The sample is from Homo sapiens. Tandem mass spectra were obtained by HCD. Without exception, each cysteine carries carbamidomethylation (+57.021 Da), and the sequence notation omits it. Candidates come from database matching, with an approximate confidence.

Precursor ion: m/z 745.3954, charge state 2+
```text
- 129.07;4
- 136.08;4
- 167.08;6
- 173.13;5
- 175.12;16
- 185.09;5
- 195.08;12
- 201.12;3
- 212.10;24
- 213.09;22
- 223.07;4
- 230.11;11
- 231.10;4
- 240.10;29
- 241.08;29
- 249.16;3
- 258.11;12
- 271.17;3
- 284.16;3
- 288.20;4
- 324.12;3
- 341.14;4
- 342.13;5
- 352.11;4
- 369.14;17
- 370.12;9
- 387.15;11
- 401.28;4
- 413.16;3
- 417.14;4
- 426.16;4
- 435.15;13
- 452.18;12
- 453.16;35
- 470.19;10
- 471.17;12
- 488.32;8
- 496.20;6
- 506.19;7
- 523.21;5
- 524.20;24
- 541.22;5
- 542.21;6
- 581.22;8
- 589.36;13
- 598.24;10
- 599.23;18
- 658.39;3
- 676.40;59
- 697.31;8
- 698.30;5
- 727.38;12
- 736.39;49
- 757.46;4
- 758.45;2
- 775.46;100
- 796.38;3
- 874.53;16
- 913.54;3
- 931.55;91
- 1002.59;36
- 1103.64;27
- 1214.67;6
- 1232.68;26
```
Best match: QEETAGVVSTSLIR, confident
PTMs: none; Calculated monoisotopic mass: 1488.7784 Da; Mass error: -1.4 ppm; Explained intensity: 76%; Protein: HLA class II histocompatibility antigen, DQ beta 2 chain (HLA-DQB2, P05538); Protein positions: 167-180; Precursor neutral mass: 1488.776 Da
Peak identities: 175.12: y1, 288.20: y2, 401.28: y3, 488.32: y4, 589.36: y5, 676.40: y6, 775.46: y7, 874.53: y8, 931.55: y9, 1002.59: y10, 1103.64: y11, 1232.68: y12, 258.11: b2, 387.15: b3, 271.17: y2-17, 658.39: y6-18, 757.46: y7-18, 913.54: y9-18, 1214.67: y12-18, 240.10: b2-18, 241.08: b2-17, 369.14: b3-18, 370.12: b3-17, 470.19: b4-18, 471.17: b4-17, 541.22: b5-18, 542.21: b5-17, 598.24: b6-18, 599.23: b6-17, 697.31: b7-18, 796.38: b8-18, 230.11: a2, 736.39: p-18(2+), 129.07: int. AG, 173.13: int. SL-28, 201.12: int. SL, 213.09: int. ET-18, 231.10: int. ET